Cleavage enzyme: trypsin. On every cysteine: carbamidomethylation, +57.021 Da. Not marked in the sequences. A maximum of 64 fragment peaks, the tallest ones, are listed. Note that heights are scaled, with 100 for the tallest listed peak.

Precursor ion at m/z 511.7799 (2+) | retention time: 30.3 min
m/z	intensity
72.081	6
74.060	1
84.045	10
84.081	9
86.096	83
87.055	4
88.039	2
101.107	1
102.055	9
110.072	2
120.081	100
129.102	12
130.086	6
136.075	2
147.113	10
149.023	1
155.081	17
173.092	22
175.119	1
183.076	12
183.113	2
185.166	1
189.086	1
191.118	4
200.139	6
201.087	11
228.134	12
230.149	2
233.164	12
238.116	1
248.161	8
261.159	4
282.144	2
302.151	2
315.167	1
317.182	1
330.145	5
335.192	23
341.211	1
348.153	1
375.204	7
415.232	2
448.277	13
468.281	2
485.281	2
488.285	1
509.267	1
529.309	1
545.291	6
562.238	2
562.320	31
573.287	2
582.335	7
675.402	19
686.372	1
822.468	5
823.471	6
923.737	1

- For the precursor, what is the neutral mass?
  1021.545 Da [(m/z − 1.00728) × 2].

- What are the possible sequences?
  EAFLNISTK [0.99]

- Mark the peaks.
  immonium T 74.06
immonium E-H2O 84.05
immonium K-NH3 84.08
immonium L/I 86.10
immonium N 87.06
immonium K 101.11
a1 102.06
immonium F 120.08
y1-H2O 129.10
y1-NH3 130.09
y1 147.11
a2 173.09
b2-H2O 183.08
ST internal 189.09
LN-CO internal 200.14
b2 201.09
LN internal 228.13
y2-H2O 230.15
FL-CO internal 233.16
y2 248.16
FL internal 261.16
NIS internal 315.17
y3-H2O 317.18
b3-H2O 330.15
y3 335.19
b3 348.15
FLN internal 375.20
y4 448.28
FLNI internal 488.29
y5-NH3 545.29
y5 562.32
y6 675.40
y7 822.47

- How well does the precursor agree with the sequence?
  Error in ppm: +0.8 (calculated m/z 511.7795).